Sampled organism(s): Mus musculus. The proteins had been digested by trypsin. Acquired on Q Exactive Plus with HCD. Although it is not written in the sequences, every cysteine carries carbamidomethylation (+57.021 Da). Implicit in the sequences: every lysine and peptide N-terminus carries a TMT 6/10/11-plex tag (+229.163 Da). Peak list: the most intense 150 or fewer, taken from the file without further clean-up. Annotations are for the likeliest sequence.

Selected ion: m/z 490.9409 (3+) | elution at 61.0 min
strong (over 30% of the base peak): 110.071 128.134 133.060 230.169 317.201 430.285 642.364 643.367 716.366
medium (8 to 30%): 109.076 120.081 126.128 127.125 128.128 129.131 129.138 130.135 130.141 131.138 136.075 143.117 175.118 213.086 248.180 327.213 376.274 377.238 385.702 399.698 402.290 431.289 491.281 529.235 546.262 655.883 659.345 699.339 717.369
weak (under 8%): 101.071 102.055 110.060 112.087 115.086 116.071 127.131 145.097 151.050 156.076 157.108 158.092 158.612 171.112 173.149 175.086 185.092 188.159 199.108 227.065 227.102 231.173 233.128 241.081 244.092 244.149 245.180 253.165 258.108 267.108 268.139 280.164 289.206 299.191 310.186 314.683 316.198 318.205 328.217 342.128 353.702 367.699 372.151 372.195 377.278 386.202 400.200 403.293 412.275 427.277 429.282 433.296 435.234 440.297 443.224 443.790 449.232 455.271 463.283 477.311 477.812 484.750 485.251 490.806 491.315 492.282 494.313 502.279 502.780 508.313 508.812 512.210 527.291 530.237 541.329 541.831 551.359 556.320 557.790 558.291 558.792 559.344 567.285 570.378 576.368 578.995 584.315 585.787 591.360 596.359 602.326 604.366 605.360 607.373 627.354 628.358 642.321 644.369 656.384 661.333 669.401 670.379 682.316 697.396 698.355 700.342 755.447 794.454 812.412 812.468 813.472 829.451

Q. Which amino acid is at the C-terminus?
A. Asparagine, N.

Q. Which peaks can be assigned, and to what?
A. 101.071 Q immonium, 102.055 E immonium, 112.087 R-NH3 immonium, 126.128 reporter ion, 127.125 reporter ion, 127.131 reporter ion, 128.128 reporter ion, 128.134 reporter ion, 129.131 reporter ion, 129.138 reporter ion, 130.135 reporter ion, 130.141 reporter ion, 131.138 reporter ion, 133.060 y1, 143.117 LG-CO internal, 171.112 LG internal, 185.092 PD-CO internal, 213.086 PD internal, 230.169 cleaved tag, 231.173 cleaved tag isotope, 244.092 y2-H2O, 258.108 QE internal, 289.206 a1, 317.201 b1, 318.205 b1 isotope, 327.213 GLR internal, 328.217 GLR internal isotope, 372.151 y3-H2O, 402.290 a2, 403.293 a2 isotope, 412.275 b2-H2O, 430.285 b2, 431.289 b2 isotope, 440.297 LGLR internal, 455.271 GLRQ internal, 527.291 LRQE internal, 529.235 y4-NH3, 530.237 y4-NH3 isotope, 541.329 b8++, 541.831 b8++ isotope, 546.262 y4, 596.359 b9-H2O++, 605.360 b9++, 642.321 y5-NH3, 642.364 b4, 643.367 b4 isotope, 644.369 b4 2nd isotope, 659.345 y5, 698.355 y6-H2O, 699.339 y6-NH3, 700.342 y6-NH3 isotope, 716.366 y6, 717.369 y6 isotope, 755.447 b5, 794.454 b6-H2O, 812.468 b6, 813.472 b6 isotope, 829.451 y7

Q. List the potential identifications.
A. SLPDLGLRQEN
Confidence in the match: 0.99
Could also be: nothing close

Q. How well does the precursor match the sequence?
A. The computed m/z is 490.9420; the error is therefore -2.2 ppm.